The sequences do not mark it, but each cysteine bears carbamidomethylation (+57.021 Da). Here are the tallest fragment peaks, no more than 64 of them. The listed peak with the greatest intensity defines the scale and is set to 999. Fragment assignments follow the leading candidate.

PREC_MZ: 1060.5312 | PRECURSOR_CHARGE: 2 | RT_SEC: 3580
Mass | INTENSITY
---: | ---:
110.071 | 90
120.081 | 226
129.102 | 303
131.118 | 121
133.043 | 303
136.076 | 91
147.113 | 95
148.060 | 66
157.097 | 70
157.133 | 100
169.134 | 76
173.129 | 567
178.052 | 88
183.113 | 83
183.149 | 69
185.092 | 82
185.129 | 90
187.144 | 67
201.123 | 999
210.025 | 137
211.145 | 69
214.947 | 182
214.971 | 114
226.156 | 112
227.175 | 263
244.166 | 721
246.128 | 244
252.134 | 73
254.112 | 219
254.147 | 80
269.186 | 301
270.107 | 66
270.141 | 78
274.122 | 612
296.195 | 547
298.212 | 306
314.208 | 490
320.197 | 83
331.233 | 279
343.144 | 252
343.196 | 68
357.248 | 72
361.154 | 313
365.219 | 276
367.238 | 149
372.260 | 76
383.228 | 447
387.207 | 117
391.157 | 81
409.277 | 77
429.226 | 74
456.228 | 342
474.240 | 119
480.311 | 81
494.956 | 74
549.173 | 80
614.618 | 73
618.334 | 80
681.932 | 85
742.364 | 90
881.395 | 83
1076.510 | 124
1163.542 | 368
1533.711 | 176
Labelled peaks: y1-H2O = 129.102, C(cam) immonium = 133.043, y1 = 147.113, a2 = 173.129, b2-H2O = 183.113, b2 = 201.123, y2-H2O = 226.156, y2 = 244.166, b3-H2O = 296.195, b3 = 314.208, int. QIT = 343.196, y3 = 357.248, int. LLC = 387.207, b4-H2O = 456.228, b4 = 474.240, y5 = 618.334, y9 = 1076.510, y10 = 1163.542, y14 = 1533.711
Sequence: SLLCLPSSVSCGQITCIPK - almost certain
Modifications: only the fixed ones; Elemental formula: C89H154N24O29S3; Calculated monoisotopic mass: 2119.0476 Da; Precursor mass error: +0.1 ppm; Explained intensity: 46%; Cleavages seen: 10 of 18; Source protein: Pro-interleukin-16 (Il16, O54824); Location: 994-1012; Protein's organism: Mus musculus; Observed mass: 2119.048 Da

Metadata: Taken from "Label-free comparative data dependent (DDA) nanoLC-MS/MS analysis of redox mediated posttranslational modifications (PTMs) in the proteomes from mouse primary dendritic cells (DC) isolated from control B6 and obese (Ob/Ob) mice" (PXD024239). Organism(s): Mus musculus. The enzyme used for digestion was trypsin. The instrument in this experiment was Q Exactive HF.